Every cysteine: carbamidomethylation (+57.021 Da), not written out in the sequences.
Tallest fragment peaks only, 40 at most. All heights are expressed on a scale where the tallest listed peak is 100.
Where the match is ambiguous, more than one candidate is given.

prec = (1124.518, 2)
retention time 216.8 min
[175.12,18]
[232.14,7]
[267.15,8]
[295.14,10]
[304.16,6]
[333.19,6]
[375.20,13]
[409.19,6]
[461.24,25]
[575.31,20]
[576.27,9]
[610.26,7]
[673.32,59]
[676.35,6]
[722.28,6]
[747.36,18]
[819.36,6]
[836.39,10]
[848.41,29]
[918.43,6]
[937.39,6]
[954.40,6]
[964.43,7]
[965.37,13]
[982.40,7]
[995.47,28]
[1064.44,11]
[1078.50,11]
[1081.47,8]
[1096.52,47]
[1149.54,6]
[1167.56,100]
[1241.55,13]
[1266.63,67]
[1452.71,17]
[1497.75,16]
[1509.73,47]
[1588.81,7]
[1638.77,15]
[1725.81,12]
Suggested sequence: FFNNSEGWVATFTGDSIAER (0.99)
Modified residues: none
Explained intensity: 73%
Bond coverage: 16 of 19
Peaks accounted for:
y1: 175.12
a2: 267.15
b2: 295.14
y2: 304.16
y3: 375.20
b3: 409.19
y5: 575.31
b5: 610.26
b6-NH3: 722.28
y7: 747.36
y8: 848.41
a8: 954.40
b8-NH3: 965.37
b8: 982.40
y9: 995.47
b9-NH3: 1064.44
b9: 1081.47
y10: 1096.52
y11-H2O: 1149.54
y11: 1167.56
y12: 1266.63
y13: 1452.71
y14: 1509.73
y15: 1638.77
y16: 1725.81

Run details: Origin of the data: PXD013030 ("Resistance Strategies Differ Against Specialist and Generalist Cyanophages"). Experimental condition: organism: Synechococcus; treatment: cyanophage infection. Enzyme used for proteolysis: trypsin. The measurements used Q Exactive as the mass spectrometer and HCD for fragmentation.